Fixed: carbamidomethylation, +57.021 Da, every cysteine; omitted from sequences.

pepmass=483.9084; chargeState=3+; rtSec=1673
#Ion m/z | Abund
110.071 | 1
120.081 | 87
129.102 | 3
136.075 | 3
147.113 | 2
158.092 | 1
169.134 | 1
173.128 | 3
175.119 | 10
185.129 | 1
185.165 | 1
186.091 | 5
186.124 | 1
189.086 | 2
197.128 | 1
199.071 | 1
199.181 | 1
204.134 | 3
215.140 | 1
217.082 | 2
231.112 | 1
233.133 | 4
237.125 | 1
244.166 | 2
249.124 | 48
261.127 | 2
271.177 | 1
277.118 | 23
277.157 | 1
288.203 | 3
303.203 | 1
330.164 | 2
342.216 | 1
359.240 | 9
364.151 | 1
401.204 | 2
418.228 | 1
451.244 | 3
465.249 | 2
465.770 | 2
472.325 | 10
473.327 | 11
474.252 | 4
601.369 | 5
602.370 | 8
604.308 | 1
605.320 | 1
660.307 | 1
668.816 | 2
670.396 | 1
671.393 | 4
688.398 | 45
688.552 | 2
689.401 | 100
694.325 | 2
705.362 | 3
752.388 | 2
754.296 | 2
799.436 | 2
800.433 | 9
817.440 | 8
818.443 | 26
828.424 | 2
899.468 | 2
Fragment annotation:
175.119,y1 +R
288.203,y2 +I
605.320,y5 +SET
752.388,y6 +F
899.468,y7 +F
668.816,y11^2+
158.092,y1-NH3
271.177,y2-NH3
186.124,y3-H2O^2+
660.307,y11-NH3^2+
110.071,immonium H
120.081,immonium F
Plausible peptides: {"INEGHFFSETIR": 0.99}
PTMs: none
Precursor error: -1.0 ppm
Explained intensity: 23%
Bond coverage: 6 of 11
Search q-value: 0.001
Neutral mass: 1448.703 Da
Looks chimeric with: FESELAIR [z=2] - b2 277.118, y3 359.240, b3 364.151, y4 472.325, y5 601.369, y6 688.398, y7 817.440

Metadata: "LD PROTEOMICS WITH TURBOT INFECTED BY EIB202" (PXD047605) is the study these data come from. The sample comes from Scophthalmus maximus. Conditions of this sample: material: liver lipid droplets; time: 48 hours post-injection; treatment: PBS injection (control). Digestion of the proteins employed trypsin. Instrument and fragmentation method: Q Exactive HF, HCD.